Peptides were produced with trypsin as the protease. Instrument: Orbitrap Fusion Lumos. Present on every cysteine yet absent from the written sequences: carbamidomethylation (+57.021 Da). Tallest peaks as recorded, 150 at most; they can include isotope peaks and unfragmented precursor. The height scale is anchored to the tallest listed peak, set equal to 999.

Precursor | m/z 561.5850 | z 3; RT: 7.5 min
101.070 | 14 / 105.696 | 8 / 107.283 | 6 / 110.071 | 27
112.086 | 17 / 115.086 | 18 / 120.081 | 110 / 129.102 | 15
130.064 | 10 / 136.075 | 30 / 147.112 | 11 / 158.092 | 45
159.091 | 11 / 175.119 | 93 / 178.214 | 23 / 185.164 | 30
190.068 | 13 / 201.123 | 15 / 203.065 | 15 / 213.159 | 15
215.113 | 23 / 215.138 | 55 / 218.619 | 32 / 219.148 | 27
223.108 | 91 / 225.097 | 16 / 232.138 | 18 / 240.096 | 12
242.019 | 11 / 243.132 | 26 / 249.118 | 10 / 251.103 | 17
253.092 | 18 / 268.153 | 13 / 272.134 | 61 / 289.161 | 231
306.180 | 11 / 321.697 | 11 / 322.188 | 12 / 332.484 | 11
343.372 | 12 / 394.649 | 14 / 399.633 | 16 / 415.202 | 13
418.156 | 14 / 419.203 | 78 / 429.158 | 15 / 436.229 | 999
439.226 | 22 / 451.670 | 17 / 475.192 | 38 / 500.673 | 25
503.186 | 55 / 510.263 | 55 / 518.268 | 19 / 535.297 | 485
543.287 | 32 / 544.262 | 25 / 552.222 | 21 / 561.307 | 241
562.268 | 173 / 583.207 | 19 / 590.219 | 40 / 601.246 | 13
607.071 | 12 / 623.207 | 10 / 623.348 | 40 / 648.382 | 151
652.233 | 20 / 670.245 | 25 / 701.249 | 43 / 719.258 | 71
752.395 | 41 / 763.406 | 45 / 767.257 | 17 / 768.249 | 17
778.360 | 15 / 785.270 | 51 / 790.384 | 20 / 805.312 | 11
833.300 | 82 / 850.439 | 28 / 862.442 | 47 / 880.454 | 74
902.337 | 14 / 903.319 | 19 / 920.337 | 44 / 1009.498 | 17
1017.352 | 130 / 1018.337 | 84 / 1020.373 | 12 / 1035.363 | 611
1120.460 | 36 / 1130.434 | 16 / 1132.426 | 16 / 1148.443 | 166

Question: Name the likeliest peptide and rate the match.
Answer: SYDHSENSDLVFGGR
Estimated probability: 0.99

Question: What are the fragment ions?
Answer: {"110.071": "imm. H", "112.086": "imm. R-NH3", "120.081": "imm. F", "136.075": "imm. Y", "158.092": "y1-NH3", "175.119": "y1", "185.164": "int LV-CO", "203.065": "int SD", "213.159": "int LV", "215.113": "y2-NH3", "218.619": "y4^2", "223.108": "a2", "225.097": "int HS", "232.138": "y2", "251.103": "b2", "253.092": "int DH", "268.153": "y5^2", "272.134": "y3-NH3", "289.161": "y3", "418.156": "int SENS", "419.203": "y4-NH3", "436.229": "y4", "451.670": "b8-H2O^2", "475.192": "a4", "503.186": "b4", "518.268": "y5-NH3", "535.297": "y5", "590.219": "b5", "648.382": "y6", "701.249": "b6-H2O", "719.258": "b6", "763.406": "y7", "805.312": "a7", "833.300": "b7", "850.439": "y8", "920.337": "b8", "1017.352": "b9-H2O", "1018.337": "b9-NH3", "1035.363": "b9", "1130.434": "b10-H2O", "1148.443": "b10"}

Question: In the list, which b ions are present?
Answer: b2, b4, b5, b6, b7, b8, b9 and b10.